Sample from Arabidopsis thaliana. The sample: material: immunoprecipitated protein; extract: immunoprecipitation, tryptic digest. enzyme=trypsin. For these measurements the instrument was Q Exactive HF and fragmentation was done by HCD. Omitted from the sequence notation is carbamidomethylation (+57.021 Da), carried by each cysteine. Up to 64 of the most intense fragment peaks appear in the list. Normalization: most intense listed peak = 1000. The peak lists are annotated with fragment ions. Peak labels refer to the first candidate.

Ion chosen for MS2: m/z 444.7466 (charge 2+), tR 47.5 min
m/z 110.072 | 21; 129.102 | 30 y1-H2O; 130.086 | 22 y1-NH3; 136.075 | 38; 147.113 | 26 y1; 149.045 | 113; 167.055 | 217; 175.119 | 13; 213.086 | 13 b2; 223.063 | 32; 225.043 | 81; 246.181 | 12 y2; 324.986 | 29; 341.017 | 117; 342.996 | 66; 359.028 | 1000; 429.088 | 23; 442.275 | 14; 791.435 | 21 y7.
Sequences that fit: {"PDMSIVVK": "85%"}
Monoisotopic mass: 887.4786 Da | Explained intensity: 7% | Cleavages seen: 4 of 7 | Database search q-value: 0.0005 | Residues the ladder does not order: M3-V6